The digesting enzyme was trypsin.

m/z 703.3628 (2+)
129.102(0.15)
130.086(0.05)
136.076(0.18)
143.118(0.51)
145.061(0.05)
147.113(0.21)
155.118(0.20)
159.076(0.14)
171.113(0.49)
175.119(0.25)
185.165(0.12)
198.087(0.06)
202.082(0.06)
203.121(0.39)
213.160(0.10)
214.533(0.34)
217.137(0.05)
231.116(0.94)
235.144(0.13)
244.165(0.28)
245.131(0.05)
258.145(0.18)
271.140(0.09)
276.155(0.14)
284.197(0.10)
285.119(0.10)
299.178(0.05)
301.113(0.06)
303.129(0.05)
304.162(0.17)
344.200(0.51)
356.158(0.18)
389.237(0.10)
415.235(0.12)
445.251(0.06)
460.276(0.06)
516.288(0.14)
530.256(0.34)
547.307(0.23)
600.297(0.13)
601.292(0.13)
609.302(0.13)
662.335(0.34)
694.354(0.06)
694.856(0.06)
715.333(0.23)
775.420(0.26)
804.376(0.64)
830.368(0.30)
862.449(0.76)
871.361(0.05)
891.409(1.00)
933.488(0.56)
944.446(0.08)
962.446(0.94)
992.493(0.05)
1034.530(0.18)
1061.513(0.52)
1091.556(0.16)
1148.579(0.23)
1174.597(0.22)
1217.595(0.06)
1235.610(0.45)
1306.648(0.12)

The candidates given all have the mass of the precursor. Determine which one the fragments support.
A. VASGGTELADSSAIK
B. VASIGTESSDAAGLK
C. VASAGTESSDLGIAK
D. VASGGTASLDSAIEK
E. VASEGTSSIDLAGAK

Option D.

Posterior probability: 99%
Assignments: y1-H2O (129.102), y1-NH3 (130.086), a2 (143.118), y1 (147.113), b2 (171.113), int SGG (202.082), b3 (258.145), y2 (276.155), int SGGT (303.129), y3 (389.237), y4 (460.276), y5 (547.307), y13-H2O^2 (609.302), y6 (662.335), p-H2O^2 (694.354), p-H2O^2 13C (694.856), y7 (775.420), y8 (862.449), y9 (933.488), y10 (1034.530), y11 (1091.556), y12 (1148.579), y13-H2O (1217.595), y13 (1235.610), y14 (1306.648)